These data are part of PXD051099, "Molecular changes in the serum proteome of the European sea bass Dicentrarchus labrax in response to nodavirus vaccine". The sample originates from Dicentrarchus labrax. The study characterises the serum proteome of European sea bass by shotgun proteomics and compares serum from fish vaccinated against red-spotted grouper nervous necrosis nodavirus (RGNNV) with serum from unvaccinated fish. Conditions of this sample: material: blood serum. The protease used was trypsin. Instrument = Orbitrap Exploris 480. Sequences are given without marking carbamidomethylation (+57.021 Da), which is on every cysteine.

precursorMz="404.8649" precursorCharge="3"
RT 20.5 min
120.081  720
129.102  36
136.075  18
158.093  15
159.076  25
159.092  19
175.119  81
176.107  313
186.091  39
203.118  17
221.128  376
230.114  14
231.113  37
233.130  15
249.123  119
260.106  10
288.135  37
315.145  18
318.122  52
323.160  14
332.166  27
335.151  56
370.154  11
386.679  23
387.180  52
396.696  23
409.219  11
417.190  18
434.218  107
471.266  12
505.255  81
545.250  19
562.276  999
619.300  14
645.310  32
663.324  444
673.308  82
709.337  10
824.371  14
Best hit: KPYN(deam)YHAYR (confidence 0.55)
Measured neutral mass: 1211.573 Da
Marked peaks:
- immonium Y, 136.075
- y1-NH3, 158.093
- y1, 175.119
- y3, 409.219
- y5, 709.337
- y6, 824.371